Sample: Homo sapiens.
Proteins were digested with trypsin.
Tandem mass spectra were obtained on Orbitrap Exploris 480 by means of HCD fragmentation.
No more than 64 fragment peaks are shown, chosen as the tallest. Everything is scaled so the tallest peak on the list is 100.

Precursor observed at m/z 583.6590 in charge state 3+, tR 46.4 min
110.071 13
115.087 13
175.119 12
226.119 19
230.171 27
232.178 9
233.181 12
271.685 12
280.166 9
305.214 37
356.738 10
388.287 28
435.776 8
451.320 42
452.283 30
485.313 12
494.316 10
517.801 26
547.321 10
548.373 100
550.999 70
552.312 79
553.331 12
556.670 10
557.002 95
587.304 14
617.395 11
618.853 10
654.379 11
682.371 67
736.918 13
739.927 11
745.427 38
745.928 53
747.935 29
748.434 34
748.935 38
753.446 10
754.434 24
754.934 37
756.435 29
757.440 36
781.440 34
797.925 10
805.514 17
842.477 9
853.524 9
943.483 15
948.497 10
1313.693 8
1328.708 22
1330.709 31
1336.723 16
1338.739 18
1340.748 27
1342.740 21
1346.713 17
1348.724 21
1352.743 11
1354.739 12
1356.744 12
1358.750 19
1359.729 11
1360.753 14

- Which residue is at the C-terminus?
  Lysine, K.

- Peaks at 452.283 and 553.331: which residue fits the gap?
  The spacing comes out at 101.048. That corresponds to threonine (T), residue mass 101.048.

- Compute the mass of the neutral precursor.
  It comes to 1747.955 Da, via (m/z − 1.00728) × 3.

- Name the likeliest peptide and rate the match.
  1. (tmtpro)-FTEVPRS(ph)PK(tmtpro) | 0.99

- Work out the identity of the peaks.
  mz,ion
305.214,cleaved tag
435.776,y5-H3PO4²⁺
451.320,y1
452.283,b1
485.313,y6-H3PO4²⁺
517.801,b6²⁺
548.373,y2
550.999,parent-H3PO4³⁺
552.312,b7-H3PO4²⁺
553.331,b2
617.395,y3-H3PO4
654.379,a3
682.371,b3
753.446,a4
781.440,b4

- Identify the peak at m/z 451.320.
  The signal at m/z 451.320 is annotated y1: the last residue (K), charge 1+.

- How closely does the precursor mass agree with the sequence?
  A theoretical m/z of 583.6579 puts the error at +1.9 ppm.

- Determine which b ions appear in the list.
  b1, b2, b3, b4 and b6.

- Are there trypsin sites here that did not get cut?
  No cut occurred after R6, so the count is 1.